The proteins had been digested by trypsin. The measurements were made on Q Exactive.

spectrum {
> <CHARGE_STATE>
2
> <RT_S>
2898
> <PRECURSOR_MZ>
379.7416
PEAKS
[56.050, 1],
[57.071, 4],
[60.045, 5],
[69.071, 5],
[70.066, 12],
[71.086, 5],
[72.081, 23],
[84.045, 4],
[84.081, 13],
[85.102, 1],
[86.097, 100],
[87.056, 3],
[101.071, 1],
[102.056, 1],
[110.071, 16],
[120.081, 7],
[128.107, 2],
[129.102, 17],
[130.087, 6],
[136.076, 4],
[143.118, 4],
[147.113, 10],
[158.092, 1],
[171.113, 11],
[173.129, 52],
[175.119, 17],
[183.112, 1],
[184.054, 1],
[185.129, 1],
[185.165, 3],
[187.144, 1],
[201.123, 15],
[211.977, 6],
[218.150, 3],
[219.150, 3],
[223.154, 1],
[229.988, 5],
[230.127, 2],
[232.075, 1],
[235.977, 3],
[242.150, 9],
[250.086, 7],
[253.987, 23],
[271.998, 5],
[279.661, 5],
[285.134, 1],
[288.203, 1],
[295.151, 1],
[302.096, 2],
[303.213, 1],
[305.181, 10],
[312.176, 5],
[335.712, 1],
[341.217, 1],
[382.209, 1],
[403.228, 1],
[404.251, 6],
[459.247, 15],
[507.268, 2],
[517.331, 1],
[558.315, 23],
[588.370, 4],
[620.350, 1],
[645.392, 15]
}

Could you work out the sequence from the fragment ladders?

For precursor m/z 379.7416 and charge 2+: neutral mass 757.469 Da.

y series, C-terminal end first, starting from the mass of water plus a proton (19.018):
y1 147.113: +128.095 = K
y2 218.150: +71.037 = A
y3 305.181: +87.031 = S
y4 404.251: +99.070 = V
y5 517.331: +113.080 = L/I
y6 588.370: +71.039 = A
y7 645.392: +57.022 = G
Last y ion to MH+: 113.08 = L/I

Here is the b series, read from the N-terminus and starting from a proton (1.007):
b2 171.113: +170.106 = tentatively A + V, or G + L/I, order unknown
b3 242.150: +71.037 = A

The spectrum matches IGALVSAK, whose calculated mass is 757.470 Da. Caveat: nothing in these steps tells L from I.

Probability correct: 0.99
Annotation: immonium L/I = 86.097; immonium V = 72.081; y1-H2O = 129.102; y2-NH3 = 201.123; y7 = 645.392; immonium K-NH3 = 84.081; b2 = 171.113; y1 = 147.113; y3 = 305.181; b3 = 242.150; y1-NH3 = 130.087; y4 = 404.251; immonium S = 60.045; y6 = 588.370; a2 = 143.118; y2 = 218.150; internal AL = 185.129; y5 = 517.331; internal GALV = 341.217